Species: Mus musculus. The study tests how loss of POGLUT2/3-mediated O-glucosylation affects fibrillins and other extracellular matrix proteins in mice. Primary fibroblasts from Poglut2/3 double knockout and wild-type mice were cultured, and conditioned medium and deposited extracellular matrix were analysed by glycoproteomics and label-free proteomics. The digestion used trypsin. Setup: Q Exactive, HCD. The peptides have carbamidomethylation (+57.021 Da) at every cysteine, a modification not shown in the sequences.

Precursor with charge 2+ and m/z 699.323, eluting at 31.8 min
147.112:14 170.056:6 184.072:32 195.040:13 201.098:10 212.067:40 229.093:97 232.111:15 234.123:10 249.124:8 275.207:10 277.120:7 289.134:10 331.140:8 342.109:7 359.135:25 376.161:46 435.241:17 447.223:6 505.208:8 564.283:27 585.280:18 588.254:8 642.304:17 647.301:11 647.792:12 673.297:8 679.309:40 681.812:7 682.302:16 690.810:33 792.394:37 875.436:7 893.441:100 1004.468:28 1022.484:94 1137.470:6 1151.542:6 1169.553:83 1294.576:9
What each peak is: 147.112 [y1], 201.098 [a2], 212.067 [b2-NH3], 229.093 [b2], 249.124 [int(FE-CO)], 275.207 [y2], 277.120 [int(FE)], 289.134 [int(CK)], 359.135 [b3-NH3], 376.161 [b3], 435.241 [y3], 447.223 [y7(2+)], 505.208 [b4], 564.283 [y4], 585.280 [y9(2+)], 642.304 [y10(2+)], 679.309 [y5], 690.810 [p-NH3(2+)], 792.394 [y6], 875.436 [y7-H2O], 893.441 [y7], 1004.468 [y8-H2O], 1022.484 [y8], 1151.542 [y9-H2O], 1169.553 [y9]
Possible identities:
#1 NNFETLDECKK	0.99
Modifications: only the fixed ones; Formula: C58H92N16O22S; Monoisotopic mass: 1396.6293 Da; Intensity explained: 82%; Bonds covered: 10 of 10; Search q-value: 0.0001; Taxon: Mus musculus; Residues the ladder does not order: none